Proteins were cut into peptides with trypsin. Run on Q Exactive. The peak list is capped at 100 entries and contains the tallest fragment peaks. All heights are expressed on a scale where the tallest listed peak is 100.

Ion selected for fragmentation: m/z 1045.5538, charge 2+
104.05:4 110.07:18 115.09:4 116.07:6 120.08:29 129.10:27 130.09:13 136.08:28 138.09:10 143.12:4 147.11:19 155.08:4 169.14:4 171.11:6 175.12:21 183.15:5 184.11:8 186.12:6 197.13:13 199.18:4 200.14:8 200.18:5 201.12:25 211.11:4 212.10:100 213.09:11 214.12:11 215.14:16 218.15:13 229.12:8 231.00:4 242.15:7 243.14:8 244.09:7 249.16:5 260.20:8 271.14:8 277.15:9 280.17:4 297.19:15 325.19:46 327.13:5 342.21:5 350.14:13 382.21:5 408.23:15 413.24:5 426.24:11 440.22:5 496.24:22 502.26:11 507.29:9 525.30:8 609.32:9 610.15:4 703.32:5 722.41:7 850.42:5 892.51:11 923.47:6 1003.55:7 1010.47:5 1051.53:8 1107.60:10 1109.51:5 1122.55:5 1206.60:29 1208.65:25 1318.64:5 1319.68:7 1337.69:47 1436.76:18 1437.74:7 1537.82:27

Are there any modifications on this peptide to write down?
No modification to report.

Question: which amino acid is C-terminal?
K, that is, lysine.

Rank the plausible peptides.
DIPNITVETSQGLLIDYAK, probability 99%

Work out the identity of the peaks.
147.11 y1 | 218.15 y2 | 496.24 y4 | 609.32 y5 | 722.41 y6 | 892.51 y8 | 1107.60 y10 | 1208.65 y11 | 1337.69 y12 | 1436.76 y13 | 1537.82 y14 | 229.12 b2 | 440.22 b4 | 129.10 y1-H2O | 130.09 y1-NH3 | 200.14 y2-H2O | 1003.55 y9-NH3 | 1319.68 y12-H2O | 211.11 b2-H2O | 201.12 a2 | 325.19 internal IPN | 350.14 internal DYA | 426.24 internal PNIT | 525.30 internal PNITV | 136.08 immonium Y

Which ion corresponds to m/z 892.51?
The ion y8 gives the peak at m/z 892.51; it corresponds to the last 8 residues (GLLIDYAK), charge 1+.

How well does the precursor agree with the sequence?
Calculation gives m/z 1045.5544, hence an error of -0.6 ppm.